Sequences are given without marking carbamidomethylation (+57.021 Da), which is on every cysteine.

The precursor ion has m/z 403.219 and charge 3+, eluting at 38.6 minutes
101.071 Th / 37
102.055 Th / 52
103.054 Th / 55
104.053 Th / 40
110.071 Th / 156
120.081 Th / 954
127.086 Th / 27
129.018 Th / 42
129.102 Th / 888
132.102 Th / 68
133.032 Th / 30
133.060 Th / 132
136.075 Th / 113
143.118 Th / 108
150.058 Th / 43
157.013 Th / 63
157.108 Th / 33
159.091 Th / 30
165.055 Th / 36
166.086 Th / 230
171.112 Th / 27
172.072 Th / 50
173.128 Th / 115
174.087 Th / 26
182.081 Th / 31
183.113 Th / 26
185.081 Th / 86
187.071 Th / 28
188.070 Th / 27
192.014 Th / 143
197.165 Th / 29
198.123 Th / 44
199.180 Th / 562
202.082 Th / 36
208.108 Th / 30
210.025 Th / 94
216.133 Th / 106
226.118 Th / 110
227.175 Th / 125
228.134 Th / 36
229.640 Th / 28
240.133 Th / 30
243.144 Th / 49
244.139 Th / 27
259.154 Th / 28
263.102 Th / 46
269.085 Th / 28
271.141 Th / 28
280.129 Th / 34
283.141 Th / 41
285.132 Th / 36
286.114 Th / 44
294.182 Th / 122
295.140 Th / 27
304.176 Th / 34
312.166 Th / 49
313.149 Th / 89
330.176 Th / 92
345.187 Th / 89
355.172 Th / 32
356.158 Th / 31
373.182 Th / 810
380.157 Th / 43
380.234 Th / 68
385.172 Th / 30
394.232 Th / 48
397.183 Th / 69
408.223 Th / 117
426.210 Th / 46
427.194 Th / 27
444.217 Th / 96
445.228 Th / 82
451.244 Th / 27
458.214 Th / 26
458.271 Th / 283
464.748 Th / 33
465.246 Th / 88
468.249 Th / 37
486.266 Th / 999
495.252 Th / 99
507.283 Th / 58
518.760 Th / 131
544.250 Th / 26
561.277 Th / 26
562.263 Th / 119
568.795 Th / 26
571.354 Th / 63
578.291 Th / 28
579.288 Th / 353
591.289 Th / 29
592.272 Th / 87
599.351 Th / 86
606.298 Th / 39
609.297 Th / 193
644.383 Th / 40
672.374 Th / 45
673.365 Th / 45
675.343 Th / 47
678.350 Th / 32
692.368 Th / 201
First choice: RSEIINSKNF, confident, 99%
Mods: none
Theoretical neutral mass: 1206.6357 Da
Explained intensity: 43%
Bond coverage: 8 of 9
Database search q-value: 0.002
Source protein: Transmembrane protein 43 (TMEM43, Q9BTV4)
Organism: Homo sapiens
Order taken from the database: R1-S2
Peak annotations:
- b4, 486.266
- F immonium, 120.081
- b3, 373.182
- a4, 458.271
- y1, 166.086
- y5, 609.297
- y3, 408.223
- y4, 495.252
- internal NSKN, 444.217
- internal NSK, 330.176
- a3, 345.187
- y5-NH3, 592.272
- b5, 599.351
- a5, 571.354
- E immonium, 102.055
- internal NSK-H2O, 312.166
- y2-NH3, 263.102
- y2, 280.129
- b3-H2O, 355.172
- b3-NH3, 356.158
- y5-H2O, 591.289
- b2, 244.139

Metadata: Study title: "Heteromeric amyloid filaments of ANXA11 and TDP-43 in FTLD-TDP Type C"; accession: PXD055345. The sample was sourced from Homo sapiens. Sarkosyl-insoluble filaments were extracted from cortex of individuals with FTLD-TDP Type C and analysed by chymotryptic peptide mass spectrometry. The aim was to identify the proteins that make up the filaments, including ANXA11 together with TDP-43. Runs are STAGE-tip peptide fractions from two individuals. enzyme=chymotrypsin. Fragmentation was carried out by HCD, with Q Exactive Plus as the instrument.